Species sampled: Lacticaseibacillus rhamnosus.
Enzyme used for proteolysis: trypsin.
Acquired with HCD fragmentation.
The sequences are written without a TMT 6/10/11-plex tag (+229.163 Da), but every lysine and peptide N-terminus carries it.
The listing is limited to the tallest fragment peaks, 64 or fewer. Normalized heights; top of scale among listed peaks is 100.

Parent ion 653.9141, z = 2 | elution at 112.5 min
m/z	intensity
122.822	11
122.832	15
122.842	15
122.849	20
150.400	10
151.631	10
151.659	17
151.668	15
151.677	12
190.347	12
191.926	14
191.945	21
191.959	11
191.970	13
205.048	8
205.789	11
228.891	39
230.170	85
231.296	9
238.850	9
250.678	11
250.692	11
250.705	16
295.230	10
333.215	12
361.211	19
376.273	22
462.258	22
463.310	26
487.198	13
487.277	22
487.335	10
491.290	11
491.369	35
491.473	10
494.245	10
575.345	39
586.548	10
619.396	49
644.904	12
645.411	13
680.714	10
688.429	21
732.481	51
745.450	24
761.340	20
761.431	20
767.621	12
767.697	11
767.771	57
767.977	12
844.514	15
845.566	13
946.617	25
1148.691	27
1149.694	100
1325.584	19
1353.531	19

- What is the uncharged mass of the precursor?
  M = (m/z − 1.00728) × 2 = 1305.814 Da.

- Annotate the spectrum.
    376.273 y1 +K
  463.310 y2 +S
  619.396 y4 +GV
  732.481 y5 +L
  845.566 y6 +I
  946.617 y7 +T
  361.211 b1 +M
  462.258 b2 +T
  575.345 b3 +I
  688.429 b4 +L
  745.450 b5 +G
  844.514 b6 +V
  333.215 a1
  644.904 precursor-H2O^2
  645.411 precursor-NH3^2
  230.170 whole tag

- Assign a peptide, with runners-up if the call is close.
  1) MTILGVSK - 0.99